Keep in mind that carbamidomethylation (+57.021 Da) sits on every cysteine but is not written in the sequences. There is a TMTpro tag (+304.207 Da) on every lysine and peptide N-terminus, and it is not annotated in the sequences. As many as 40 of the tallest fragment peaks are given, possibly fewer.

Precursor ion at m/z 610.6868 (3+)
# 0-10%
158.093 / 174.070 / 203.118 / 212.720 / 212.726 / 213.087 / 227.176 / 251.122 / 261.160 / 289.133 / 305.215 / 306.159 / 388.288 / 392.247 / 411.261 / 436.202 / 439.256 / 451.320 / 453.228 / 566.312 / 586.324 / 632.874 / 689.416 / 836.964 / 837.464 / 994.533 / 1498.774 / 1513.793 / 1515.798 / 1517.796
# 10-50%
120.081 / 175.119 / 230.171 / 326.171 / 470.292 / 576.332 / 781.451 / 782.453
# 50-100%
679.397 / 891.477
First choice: SKDPDILFMR
How sure: firm, 99%
Modifications: only the fixed ones; Elemental formula: C70[13C]14H138N16[15N]4O22S; Precursor error: +1.1 ppm; Matched intensity: 76%; Cleavages seen: 7 of 9; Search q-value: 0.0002; From protein: Ras GTPase-activating protein 1 (Rasa1, P50904); Observed mass: 1829.039 Da; Order taken from the database: K2-D3, P4-D5
What each peak is: y1 at 175.12, y2 at 306.16, y3 at 453.23, y4 at 566.31, y5 at 679.40, y7 at 891.48, b1 at 392.25, b3^2 at 470.29, b5^2 at 576.33, b6^2 at 632.87, b7^2 at 689.42, y1-17 at 158.09, y2-17 at 289.13, y3-17 at 436.20, int DP at 213.09, int IL at 227.18, int LF at 261.16, int PDI at 326.17, int PDIL at 439.26, int PDILF at 586.32, imm. F at 120.08, whole tag at 305.22

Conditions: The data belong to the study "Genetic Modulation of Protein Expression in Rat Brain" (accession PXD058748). Organism(s): Rattus norvegicus. The sample: material: whole brain. Peptides were produced with trypsin as the protease. Recorded with HCD fragmentation (instrument: Orbitrap Fusion).